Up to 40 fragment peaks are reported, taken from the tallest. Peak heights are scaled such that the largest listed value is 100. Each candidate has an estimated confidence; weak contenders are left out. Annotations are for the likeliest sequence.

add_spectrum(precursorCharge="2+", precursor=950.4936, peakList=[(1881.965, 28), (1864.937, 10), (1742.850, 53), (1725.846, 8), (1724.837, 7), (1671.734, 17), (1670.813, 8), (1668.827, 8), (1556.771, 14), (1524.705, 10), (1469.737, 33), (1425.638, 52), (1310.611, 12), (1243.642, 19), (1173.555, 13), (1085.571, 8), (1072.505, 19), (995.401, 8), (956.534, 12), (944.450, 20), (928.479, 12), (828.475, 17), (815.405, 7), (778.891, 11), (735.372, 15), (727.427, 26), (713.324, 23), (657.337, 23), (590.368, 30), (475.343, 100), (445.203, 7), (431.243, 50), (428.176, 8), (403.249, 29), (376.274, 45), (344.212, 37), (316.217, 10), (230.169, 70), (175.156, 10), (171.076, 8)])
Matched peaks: 230.169 tag ion, 316.217 a(1), 344.212 b(1), 376.274 y(1), 403.249 a(2), 431.243 b(2), 475.343 y(2), 590.368 y(3), 657.337 b(4), 713.324 b(11) 2+, 727.427 y(4), 735.372 y(11) 2+, 778.891 y(12) 2+, 815.405 b(6), 828.475 y(5), 944.450 b(7), 956.534 y(6), 1072.505 b(8), 1085.571 y(7), 1173.555 b(9), 1243.642 y(9), 1310.611 b(10), 1425.638 b(11), 1469.737 y(11), 1524.705 b(12), 1556.771 y(12)
Top candidate: (tmt)-NSPEGTEQTHDVK(tmt) (prob. 99%)
Modified residues: a TMT 6/10/11-plex tag on the N-terminus and a TMT 6/10/11-plex tag on K13
Calculated monoisotopic mass: 1898.9740 Da
Explained intensity: 79%
Backbone bonds with an ion: 10 of 12
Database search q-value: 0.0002
Source protein: Peptidase S1 domain-containing protein (NEMVEDRAFT_v1g170524, A7SGX1)
Protein positions: 74-86
Residues the ladder does not order: P3-E4, G5-T6

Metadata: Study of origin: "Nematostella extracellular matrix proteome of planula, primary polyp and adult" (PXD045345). Material from Nematostella vectensis was analysed. The study defines the extracellular matrix proteome (matrisome) of the sea anemone Nematostella vectensis and how it changes across life stages. Decellularized mesoglea from planula larvae (3 dpf), primary polyps (10 dpf) and adults was analysed in biological triplicates by TMT9plex quantitative proteomics with high pH fractionation. Conditions of this sample: material: decellularized mesoglea (extracellular matrix). Enzymatic digestion was performed using trypsin. The experiment used Q Exactive as its mass spectrometer.